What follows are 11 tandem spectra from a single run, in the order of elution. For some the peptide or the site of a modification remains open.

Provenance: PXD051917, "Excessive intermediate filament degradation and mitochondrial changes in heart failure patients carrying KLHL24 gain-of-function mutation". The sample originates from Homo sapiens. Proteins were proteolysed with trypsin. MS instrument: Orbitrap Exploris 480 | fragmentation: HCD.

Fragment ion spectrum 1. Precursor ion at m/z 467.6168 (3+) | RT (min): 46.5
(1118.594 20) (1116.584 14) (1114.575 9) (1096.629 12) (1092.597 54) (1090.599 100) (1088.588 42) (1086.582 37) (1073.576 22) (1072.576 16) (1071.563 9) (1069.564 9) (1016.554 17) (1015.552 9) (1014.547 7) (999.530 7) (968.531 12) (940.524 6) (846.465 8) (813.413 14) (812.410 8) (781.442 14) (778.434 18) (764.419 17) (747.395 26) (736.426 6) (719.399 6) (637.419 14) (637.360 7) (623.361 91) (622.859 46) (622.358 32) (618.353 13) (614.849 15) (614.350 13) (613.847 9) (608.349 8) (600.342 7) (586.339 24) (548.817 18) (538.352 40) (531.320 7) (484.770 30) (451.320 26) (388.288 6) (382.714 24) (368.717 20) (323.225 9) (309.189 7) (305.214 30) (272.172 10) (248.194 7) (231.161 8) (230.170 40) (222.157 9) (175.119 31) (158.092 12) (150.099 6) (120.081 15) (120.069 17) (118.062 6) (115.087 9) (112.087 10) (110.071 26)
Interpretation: (tmtpro)-RSSEVSK(tmtpro) 0.95
Formula: C47[13C]14H107N13[15N]4O19 | Precursor error: +0.4 ppm | Species: Homo sapiens
Explained peaks: 112.087 -> immonium R-NH3, 231.161 -> b1++, 305.214 -> cleaved tag, 309.189 -> b3-H2O++, 382.714 -> b4++, 451.320 -> y1, 531.320 -> b2-NH3, 538.352 -> y2, 618.353 -> b3-NH3, 637.419 -> y3, 736.426 -> a4, 747.395 -> b4-NH3, 764.419 -> b4, 846.465 -> b5-NH3, 940.524 -> y6

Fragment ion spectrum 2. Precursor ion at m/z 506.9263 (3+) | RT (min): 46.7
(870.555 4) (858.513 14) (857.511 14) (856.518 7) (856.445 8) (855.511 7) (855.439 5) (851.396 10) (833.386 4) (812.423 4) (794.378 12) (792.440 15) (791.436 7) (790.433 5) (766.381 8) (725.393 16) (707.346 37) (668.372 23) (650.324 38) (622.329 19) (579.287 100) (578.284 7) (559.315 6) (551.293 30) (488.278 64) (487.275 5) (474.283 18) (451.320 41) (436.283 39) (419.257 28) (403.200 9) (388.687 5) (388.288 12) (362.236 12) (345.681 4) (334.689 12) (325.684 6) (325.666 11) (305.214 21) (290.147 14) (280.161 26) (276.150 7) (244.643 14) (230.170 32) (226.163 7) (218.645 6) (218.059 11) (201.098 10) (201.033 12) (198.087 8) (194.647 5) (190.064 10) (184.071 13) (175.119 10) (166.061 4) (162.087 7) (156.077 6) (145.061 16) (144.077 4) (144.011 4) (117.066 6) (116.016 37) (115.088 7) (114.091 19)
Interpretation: (tmtpro)-GGC(cam)AGSGC(cam)GK(tmtpro) 0.99
Formula: C48[13C]14H105N15[15N]4O20S2 | Precursor error: -0.3 ppm | Species: Homo sapiens
Explained peaks: 226.163 -> y1++, 305.214 -> cleaved tag, 334.689 -> y3++, 362.236 -> b1, 419.257 -> b2, 451.320 -> y1, 551.293 -> a3, 579.287 -> b3, 622.329 -> a4, 650.324 -> b4, 668.372 -> y3, 707.346 -> b5, 725.393 -> y4, 766.381 -> a6, 794.378 -> b6, 812.423 -> y5, 833.386 -> b7-H2O, 851.396 -> b7

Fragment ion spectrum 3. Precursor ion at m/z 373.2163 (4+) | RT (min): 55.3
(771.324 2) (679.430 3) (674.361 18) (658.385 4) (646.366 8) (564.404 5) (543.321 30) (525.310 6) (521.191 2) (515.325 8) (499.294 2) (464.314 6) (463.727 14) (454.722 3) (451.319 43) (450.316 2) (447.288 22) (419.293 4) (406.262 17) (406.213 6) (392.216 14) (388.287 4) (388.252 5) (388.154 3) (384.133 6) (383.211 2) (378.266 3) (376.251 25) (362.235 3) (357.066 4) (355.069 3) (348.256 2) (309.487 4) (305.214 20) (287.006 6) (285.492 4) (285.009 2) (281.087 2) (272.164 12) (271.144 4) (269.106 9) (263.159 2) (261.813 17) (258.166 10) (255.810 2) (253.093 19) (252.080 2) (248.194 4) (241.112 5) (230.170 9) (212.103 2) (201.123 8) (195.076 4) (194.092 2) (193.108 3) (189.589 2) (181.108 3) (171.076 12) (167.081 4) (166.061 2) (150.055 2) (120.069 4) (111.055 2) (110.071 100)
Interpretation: (tmtpro)-THMHDLK(tmtpro) 0.99
Formula: C53[13C]14H110N14[15N]4O17S | Precursor error: -0.5 ppm | Species: Homo sapiens
Explained peaks: 110.071 -> immonium H, 241.112 -> internal HM-CO, 253.093 -> internal HD, 263.159 -> b2-H2O++, 269.106 -> internal HM, 271.144 -> b4+++, 272.164 -> b2++, 305.214 -> cleaved tag, 309.487 -> b5+++, 378.266 -> a1, 384.133 -> internal MHD, 406.213 -> b4++, 406.262 -> b1, 451.319 -> y1, 454.722 -> b5-H2O++, 463.727 -> b5++, 515.325 -> a2, 521.191 -> internal HMHD, 525.310 -> b2-H2O, 543.321 -> b2, 564.404 -> y2, 646.366 -> a3, 674.361 -> b3, 679.430 -> y3

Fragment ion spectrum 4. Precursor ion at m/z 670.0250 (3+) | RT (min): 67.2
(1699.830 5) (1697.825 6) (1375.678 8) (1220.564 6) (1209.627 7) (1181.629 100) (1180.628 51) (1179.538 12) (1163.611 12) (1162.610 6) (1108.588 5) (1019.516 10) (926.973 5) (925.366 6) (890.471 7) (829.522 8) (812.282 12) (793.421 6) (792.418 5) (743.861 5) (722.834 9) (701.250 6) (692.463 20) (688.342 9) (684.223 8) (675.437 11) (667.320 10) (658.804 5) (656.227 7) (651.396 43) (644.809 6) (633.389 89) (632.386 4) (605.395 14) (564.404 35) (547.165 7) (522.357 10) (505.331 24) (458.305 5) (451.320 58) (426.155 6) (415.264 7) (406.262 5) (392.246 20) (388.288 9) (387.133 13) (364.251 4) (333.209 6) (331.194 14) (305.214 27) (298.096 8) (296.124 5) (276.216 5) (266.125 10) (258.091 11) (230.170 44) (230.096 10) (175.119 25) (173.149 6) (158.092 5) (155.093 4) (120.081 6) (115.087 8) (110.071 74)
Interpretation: (tmtpro)-SLQPC(cam)EC(cam)HQIK(tmtpro) 0.99
Formula: C73[13C]14H144N20[15N]4O25S2 | Precursor error: +0.2 ppm | Species: Homo sapiens
Explained peaks: 110.071 -> immonium H, 230.096 -> internal PC(cam)-CO, 258.091 -> internal PC(cam), 266.125 -> internal HQ, 298.096 -> internal C(cam)H, 305.214 -> cleaved tag, 364.251 -> a1, 387.133 -> internal PC(cam)E, 392.246 -> b1, 415.264 -> y4++, 426.155 -> internal C(cam)HQ, 451.320 -> y1, 505.331 -> b2, 547.165 -> internal PC(cam)EC(cam), 564.404 -> y2, 605.395 -> a3, 633.389 -> b3, 658.804 -> b8++, 675.437 -> y3-NH3, 684.223 -> internal PC(cam)EC(cam)H, 688.342 -> y8++, 692.463 -> y3, 722.834 -> b9++, 743.861 -> y9-NH3++, 812.282 -> internal PC(cam)EC(cam)HQ, 829.522 -> y4, 890.471 -> b5, 1019.516 -> b6, 1179.538 -> b7, 1375.678 -> y8

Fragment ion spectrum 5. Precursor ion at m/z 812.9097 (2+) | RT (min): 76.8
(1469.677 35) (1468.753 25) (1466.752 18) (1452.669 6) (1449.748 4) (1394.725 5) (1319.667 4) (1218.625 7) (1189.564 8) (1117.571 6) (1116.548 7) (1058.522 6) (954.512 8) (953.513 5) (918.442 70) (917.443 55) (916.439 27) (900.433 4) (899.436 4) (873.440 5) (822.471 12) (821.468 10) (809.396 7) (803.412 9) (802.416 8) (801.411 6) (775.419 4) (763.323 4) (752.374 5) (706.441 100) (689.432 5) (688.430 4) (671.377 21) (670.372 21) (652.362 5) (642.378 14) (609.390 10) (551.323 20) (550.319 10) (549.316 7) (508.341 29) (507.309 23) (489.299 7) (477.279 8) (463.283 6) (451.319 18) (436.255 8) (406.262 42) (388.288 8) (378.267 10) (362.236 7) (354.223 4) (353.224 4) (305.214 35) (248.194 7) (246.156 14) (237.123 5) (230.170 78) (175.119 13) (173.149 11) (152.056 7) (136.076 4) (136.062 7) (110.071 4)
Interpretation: (tmtpro)-MMGGAGPGSSLEAR 0.90
Formula: C60[13C]7H114N18[15N]2O22S2 | Precursor error: +0.9 ppm | Species: Homo sapiens
Explained peaks: 175.119 -> y1, 246.156 -> y2, 305.214 -> cleaved tag, 436.255 -> b1, 752.374 -> b5, 809.396 -> b6, 873.440 -> y9, 1058.522 -> y12, 1189.564 -> y13

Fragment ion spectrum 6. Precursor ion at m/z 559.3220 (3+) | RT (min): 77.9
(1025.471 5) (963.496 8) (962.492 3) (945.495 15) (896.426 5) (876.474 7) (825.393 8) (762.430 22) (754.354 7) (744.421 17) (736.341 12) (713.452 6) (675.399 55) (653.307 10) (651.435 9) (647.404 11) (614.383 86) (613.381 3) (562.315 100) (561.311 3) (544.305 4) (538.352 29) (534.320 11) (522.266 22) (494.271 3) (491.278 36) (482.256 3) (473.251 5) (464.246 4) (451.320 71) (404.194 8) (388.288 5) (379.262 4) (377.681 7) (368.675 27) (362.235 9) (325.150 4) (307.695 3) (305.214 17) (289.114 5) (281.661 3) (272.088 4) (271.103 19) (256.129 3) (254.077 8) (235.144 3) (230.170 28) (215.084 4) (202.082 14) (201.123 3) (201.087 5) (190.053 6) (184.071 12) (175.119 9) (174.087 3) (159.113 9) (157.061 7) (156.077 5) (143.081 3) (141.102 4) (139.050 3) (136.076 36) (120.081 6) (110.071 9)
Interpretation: (tmtpro)-GEALSNSVYK(tmtpro) 0.99
Formula: C62[13C]14H124N14[15N]4O23 | Precursor error: +0.2 ppm | Species: Homo sapiens
Explained peaks: 136.076 -> immonium Y, 174.087 -> internal SN-CO, 184.071 -> internal SN-H2O, 201.087 -> internal EA, 201.123 -> internal LS, 202.082 -> internal SN, 271.103 -> internal SNS-H2O, 289.114 -> internal SNS, 305.214 -> cleaved tag, 307.695 -> y2++, 362.235 -> b1, 451.320 -> y1, 491.278 -> b2, 534.320 -> a3, 544.305 -> b3-H2O, 562.315 -> b3, 614.383 -> y2, 647.404 -> a4, 675.399 -> b4, 713.452 -> y3, 744.421 -> b5-H2O, 762.430 -> b5, 876.474 -> b6, 945.495 -> b7-H2O

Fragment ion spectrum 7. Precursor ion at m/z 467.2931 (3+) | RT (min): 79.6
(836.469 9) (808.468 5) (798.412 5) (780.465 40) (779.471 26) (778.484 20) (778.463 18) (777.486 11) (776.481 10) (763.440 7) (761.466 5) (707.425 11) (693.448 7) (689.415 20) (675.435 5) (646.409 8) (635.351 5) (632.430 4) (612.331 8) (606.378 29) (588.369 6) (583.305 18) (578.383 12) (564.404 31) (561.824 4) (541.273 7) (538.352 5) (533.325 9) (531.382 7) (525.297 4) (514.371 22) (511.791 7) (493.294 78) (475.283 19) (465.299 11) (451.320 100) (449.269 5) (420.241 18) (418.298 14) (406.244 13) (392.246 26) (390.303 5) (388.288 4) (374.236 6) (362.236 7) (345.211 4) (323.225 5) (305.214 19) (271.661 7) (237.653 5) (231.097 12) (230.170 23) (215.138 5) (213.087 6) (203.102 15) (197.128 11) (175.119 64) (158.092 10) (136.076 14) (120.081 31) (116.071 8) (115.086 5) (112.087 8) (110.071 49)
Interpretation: (tmtpro)-STITEIK(tmtpro) 0.80; alternatively (tmtpro)-STLTELK(tmtpro) 0.15
Leucine and isoleucine cannot be told apart here.
Explained peaks (first sequence): 305.214 -> cleaved tag, 392.246 -> b1, 451.320 -> y1, 465.299 -> a2, 475.283 -> b2-H2O, 493.294 -> b2, 564.404 -> y2, 578.383 -> a3, 588.369 -> b3-H2O, 606.378 -> b3, 675.435 -> y3-H2O, 689.415 -> b4-H2O, 693.448 -> y3, 707.425 -> b4, 776.481 -> y4-H2O, 808.468 -> a5, 836.469 -> b5

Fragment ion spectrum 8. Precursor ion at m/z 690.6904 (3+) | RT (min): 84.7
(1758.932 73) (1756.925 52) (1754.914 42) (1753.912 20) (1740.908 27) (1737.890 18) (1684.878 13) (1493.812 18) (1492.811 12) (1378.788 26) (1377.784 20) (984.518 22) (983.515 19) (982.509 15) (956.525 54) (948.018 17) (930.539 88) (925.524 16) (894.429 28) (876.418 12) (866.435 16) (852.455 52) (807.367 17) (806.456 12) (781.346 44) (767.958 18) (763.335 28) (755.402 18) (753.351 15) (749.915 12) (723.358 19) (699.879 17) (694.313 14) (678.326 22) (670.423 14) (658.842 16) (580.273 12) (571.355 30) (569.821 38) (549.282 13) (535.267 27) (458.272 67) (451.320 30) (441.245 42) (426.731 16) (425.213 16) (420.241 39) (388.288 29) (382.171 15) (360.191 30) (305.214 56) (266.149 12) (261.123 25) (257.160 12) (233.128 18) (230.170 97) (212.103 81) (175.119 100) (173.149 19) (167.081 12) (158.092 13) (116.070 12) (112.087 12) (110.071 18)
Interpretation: (tmtpro)-DC(cam)NSIPNIPGSC(cam)K(tmtpro) 0.99
Formula: C74[13C]14H146N20[15N]4O28S2 | Precursor error: -1.8 ppm | Species: Homo sapiens
Explained peaks: 305.214 -> cleaved tag, 420.241 -> b1, 426.731 -> y5++, 451.320 -> y1, 580.273 -> b2, 694.313 -> b3, 753.351 -> a4, 755.402 -> y4, 763.335 -> b4-H2O, 781.346 -> b4, 852.455 -> y5, 866.435 -> a5, 876.418 -> b5-H2O, 894.429 -> b5
Apparently also in the isolation window: (tmtpro)-DDNGK(tmtpro)PYVLPSVR, 3+, precursor 690.06. Ions: 175.119 -> y1, 458.272 -> y4, 535.267 -> b2, 571.355 -> y5, 670.423 -> y6, 930.539 -> y8

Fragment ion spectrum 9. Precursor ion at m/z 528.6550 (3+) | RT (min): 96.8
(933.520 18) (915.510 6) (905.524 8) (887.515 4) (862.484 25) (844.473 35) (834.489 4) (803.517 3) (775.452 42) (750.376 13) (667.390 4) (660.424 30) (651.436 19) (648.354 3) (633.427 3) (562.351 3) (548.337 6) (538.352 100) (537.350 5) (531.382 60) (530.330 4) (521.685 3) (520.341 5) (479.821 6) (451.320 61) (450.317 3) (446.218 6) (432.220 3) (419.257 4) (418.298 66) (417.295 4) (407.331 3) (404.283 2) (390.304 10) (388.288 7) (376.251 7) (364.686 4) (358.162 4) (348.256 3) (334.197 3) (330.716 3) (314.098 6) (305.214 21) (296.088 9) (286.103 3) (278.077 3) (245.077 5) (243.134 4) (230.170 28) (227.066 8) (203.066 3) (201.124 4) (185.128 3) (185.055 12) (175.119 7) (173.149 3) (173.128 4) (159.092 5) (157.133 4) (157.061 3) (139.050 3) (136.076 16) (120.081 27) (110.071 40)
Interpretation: (tmtpro)-LLEDSALSK(tmtpro) 0.99
Formula: C58[13C]14H124N12[15N]4O22 | Precursor error: +0.3 ppm | Species: Homo sapiens
Explained peaks: 157.133 -> internal AL-CO, 173.128 -> internal LS-CO, 185.055 -> internal DS-H2O, 185.128 -> internal AL, 201.124 -> internal LS, 203.066 -> internal DS, 227.066 -> internal ED-H2O, 243.134 -> internal LE, 245.077 -> internal ED, 305.214 -> cleaved tag, 358.162 -> internal LED, 390.304 -> a1, 418.298 -> b1, 451.320 -> y1, 520.341 -> y2-H2O, 531.382 -> b2, 538.352 -> y2, 633.427 -> y3-H2O, 651.436 -> y3, 660.424 -> b3, 775.452 -> b4, 834.489 -> a5, 844.473 -> b5-H2O, 862.484 -> b5, 905.524 -> a6, 915.510 -> b6-H2O, 933.520 -> b6

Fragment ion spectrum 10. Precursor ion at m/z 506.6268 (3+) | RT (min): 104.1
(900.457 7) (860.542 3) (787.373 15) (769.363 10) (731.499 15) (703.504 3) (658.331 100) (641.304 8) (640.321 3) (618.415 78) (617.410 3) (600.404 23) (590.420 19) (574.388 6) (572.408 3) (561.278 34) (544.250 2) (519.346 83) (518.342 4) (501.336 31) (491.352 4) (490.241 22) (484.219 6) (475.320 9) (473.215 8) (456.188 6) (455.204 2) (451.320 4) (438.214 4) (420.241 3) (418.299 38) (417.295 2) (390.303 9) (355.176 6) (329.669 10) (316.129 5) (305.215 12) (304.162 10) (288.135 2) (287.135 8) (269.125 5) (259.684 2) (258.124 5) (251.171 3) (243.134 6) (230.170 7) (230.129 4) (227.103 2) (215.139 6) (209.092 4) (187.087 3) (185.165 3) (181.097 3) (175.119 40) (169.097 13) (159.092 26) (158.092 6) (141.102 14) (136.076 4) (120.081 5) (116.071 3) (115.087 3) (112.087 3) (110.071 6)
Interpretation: (tmtpro)-LTVIEPAWER 0.99
Formula: C64[13C]7H113N15[15N]2O19 | Precursor error: +0.8 ppm | Species: Homo sapiens
Explained peaks: 112.087 -> immonium R-NH3, 141.102 -> internal PA-CO, 158.092 -> y1-NH3, 159.092 -> immonium W, 169.097 -> internal PA, 175.119 -> y1, 209.092 -> internal EP-H2O, 215.139 -> internal IE-CO, 227.103 -> internal EP, 230.129 -> internal AW-CO, 243.134 -> internal IE, 258.124 -> internal AW, 287.135 -> y2-NH3, 288.135 -> internal WE-CO, 304.162 -> y2, 305.215 -> cleaved tag, 316.129 -> internal WE, 329.669 -> y5++, 355.176 -> internal PAW, 390.303 -> a1, 418.299 -> b1, 473.215 -> y3-NH3, 484.219 -> internal EPAW, 490.241 -> y3, 491.352 -> a2, 501.336 -> b2-H2O, 519.346 -> b2, 544.250 -> y4-NH3, 561.278 -> y4, 590.420 -> a3, 600.404 -> b3-H2O, 618.415 -> b3, 640.321 -> y5-H2O, 641.304 -> y5-NH3, 658.331 -> y5, 703.504 -> a4, 731.499 -> b4, 769.363 -> y6-H2O, 787.373 -> y6, 860.542 -> b5, 900.457 -> y7

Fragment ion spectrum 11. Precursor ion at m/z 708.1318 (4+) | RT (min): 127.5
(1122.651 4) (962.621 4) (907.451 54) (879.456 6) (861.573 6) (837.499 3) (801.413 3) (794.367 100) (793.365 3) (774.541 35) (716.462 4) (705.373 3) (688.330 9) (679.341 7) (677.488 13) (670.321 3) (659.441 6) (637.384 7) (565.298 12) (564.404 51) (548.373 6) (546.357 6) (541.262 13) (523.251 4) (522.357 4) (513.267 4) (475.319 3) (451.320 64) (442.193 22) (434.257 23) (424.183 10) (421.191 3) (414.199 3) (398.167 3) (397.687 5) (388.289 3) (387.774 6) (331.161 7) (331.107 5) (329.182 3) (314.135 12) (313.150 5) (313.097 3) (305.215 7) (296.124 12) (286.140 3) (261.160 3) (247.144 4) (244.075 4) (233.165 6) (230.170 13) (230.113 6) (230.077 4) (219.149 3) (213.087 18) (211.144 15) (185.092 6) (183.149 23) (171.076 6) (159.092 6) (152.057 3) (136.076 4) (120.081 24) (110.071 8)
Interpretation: (tmtpro)-EMNDLPDTQVFIC(cam)TSPLLK(tmtpro) 0.99
Formula: C113[13C]14H207N25[15N]4O38S2 | Precursor error: +1.1 ppm | Species: Homo sapiens
Explained peaks: 120.081 -> immonium F, 183.149 -> internal LP-CO, 185.092 -> internal SP, 211.144 -> internal LP, 213.087 -> internal PD, 219.149 -> internal VF-CO, 230.077 -> internal ND, 230.113 -> internal TQ, 233.165 -> internal FI-CO, 247.144 -> internal VF, 261.160 -> internal FI, 286.140 -> internal TSP, 296.124 -> internal PDT-H2O, 305.215 -> cleaved tag, 314.135 -> internal PDT, 329.182 -> internal TQV, 387.774 -> y4++, 421.191 -> internal FIC(cam), 434.257 -> b1, 442.193 -> internal PDTQ, 451.320 -> y1, 541.262 -> internal PDTQV, 564.404 -> y2, 565.298 -> b2, 677.488 -> y3, 679.341 -> b3, 688.330 -> internal PDTQVF, 774.541 -> y4, 794.367 -> b4, 861.573 -> y5, 879.456 -> a5, 907.451 -> b5, 962.621 -> y6, 1122.651 -> y7